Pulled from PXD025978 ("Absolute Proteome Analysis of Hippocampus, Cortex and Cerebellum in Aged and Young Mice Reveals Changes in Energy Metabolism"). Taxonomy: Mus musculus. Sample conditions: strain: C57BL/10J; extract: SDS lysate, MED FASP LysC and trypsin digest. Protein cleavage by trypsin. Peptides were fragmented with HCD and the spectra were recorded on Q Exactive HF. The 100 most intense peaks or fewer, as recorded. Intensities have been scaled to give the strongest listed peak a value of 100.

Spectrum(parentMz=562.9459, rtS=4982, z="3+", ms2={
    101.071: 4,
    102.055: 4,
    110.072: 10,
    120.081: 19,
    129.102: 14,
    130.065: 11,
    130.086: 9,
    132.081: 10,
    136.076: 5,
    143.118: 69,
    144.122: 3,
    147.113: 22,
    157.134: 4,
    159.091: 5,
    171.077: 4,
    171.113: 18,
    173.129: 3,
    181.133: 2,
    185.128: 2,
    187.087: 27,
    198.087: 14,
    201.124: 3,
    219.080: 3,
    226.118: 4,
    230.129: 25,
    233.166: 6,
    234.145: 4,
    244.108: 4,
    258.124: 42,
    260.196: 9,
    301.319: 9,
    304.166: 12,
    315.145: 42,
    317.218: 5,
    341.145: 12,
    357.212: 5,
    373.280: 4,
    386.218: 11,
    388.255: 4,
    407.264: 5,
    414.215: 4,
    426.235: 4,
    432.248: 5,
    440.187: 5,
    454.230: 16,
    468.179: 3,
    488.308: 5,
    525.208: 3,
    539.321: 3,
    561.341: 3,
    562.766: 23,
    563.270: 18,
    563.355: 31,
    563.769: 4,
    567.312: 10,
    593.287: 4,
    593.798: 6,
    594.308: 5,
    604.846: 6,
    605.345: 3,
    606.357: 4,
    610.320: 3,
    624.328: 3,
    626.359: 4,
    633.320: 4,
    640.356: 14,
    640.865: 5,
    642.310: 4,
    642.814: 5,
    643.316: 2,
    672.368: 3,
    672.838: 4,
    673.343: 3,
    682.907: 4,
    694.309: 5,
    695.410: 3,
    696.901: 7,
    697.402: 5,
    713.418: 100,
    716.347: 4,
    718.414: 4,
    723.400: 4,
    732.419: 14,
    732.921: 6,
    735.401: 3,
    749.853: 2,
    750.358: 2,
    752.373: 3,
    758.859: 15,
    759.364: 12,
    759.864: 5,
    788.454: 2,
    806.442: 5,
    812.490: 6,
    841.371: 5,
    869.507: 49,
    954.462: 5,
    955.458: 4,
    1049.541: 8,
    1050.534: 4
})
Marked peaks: 147.11 is y1 +K; 260.20 is y2 +I; 317.22 is y3 +G; 388.26 is y4 +A; 606.36 is y6 +AF; 735.40 is y7 +E; 806.44 is y8 +A; 1049.54 is y10 +GW; 593.80 is y11++ +H; 672.84 is y13++ +TG; 758.86 is y15++ +GD; 171.11 is b2 +GL; 129.10 is y1-H2O; 130.09 is y1-NH3; 749.85 is y15-H2O++; 143.12 is a2; 315.15 is int(GWA); 102.06 is imm E; 110.07 is imm H; 120.08 is imm F; 159.09 is imm W; 144.12 is a2 isotope; 673.34 is y13++ isotope; 750.36 is y15-H2O++ isotope; 759.36 is y15++ isotope; 759.86 is y15++ 2nd isotope
Peptide matches:
1. GLGDTGHGWAEAFAGIK | almost certain, 99%
Elemental formula: C76H111N21O23
Calculated monoisotopic mass: 1685.8162 Da
Error: -0.2 ppm
Matched intensity: 31%
Cleavages seen: 11 of 16
Organism: Mus musculus
Order taken from the database: G1-L2, G3-D4, T5-G6, G8-W9, A12-F13